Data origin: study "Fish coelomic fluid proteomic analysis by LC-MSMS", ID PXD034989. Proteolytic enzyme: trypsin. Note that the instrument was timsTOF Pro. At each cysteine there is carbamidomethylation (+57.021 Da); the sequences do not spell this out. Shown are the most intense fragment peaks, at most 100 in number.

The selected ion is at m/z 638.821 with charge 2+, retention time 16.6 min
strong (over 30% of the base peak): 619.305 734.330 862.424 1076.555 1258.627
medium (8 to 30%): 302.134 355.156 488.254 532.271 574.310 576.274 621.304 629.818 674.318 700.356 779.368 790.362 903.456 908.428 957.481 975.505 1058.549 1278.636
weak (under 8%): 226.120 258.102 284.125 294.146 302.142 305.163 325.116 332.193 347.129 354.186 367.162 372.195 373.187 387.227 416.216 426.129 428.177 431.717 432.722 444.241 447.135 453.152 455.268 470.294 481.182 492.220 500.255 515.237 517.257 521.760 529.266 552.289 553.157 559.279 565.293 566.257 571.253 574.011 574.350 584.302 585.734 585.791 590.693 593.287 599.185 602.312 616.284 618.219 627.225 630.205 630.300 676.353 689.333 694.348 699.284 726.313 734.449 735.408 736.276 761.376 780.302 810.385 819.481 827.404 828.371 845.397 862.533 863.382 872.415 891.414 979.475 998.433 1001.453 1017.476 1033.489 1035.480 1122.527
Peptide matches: {"EATLKDSDLER": "99%"}
PTMs: none; Calculated mass: 1275.6307 Da; Matched intensity: 42%; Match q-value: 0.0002; Protein: Apolipoprotein M (LOC116050960, A0A8D0ASB1); Position in protein: 255-265; Precursor neutral mass: 1275.627 Da; Residues whose order the peaks leave open: E1-A2, D8-R11
Fragment assignments: 284.125 b3-H2O; 302.134 b3; 373.187 b7++; 431.717 y7++; 444.241 internal-LKDS; 488.254 y8++; 515.237 y4-NH3; 532.271 y4; 565.293 y10-H2O++; 619.305 y5; 629.818 precursor-H2O++; 630.300 precursor-NH3++; 734.330 y6; 845.397 y7-NH3; 862.424 y7; 975.505 y8; 1058.549 y9-H2O; 1076.555 y9